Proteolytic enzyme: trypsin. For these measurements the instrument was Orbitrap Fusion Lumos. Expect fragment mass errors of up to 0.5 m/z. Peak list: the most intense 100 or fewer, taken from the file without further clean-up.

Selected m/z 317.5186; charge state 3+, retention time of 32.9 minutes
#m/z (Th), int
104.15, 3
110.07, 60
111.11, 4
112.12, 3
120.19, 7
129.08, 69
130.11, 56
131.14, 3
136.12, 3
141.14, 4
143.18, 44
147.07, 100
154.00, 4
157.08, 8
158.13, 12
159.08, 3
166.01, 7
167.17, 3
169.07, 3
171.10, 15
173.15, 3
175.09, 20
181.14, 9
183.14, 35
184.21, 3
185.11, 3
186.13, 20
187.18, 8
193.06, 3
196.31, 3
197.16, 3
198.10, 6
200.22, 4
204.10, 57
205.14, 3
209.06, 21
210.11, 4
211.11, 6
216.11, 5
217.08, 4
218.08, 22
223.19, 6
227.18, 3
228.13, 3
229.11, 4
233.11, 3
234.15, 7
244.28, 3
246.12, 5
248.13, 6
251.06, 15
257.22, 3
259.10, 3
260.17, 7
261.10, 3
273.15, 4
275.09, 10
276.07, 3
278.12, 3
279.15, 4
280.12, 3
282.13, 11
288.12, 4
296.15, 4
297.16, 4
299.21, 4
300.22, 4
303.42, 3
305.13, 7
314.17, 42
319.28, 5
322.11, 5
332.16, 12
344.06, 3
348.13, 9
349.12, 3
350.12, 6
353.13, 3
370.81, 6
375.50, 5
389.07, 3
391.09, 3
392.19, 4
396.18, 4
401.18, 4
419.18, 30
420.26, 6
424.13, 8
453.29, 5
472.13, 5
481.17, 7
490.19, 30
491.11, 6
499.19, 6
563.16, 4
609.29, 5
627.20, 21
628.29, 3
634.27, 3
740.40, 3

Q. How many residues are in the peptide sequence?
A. Residues: 10.

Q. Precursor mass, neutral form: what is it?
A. A neutral mass of 949.534 Da follows from (m/z − 1.00728) × 3.

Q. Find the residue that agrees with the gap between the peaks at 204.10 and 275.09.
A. Gap of 70.99 observed, consistent with residue mass 71.04 for alanine (A).

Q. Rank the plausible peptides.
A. LPLHASGAGK (confidence 99%)

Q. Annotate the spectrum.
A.
  147.07 y1
  129.08 y1-H2O
  110.07 imm(H)
  204.10 y2
  314.17 y7^2+ or y4-H2O
  183.14 a2
  490.19 y6
  419.18 y5 or y9^2+
  627.20 y7
  186.13 y2-H2O
  332.16 y4
  275.09 y3
  211.11 b2
  491.11 y6 isotope
  296.15 a3
  740.40 y8
  628.29 y7 isotope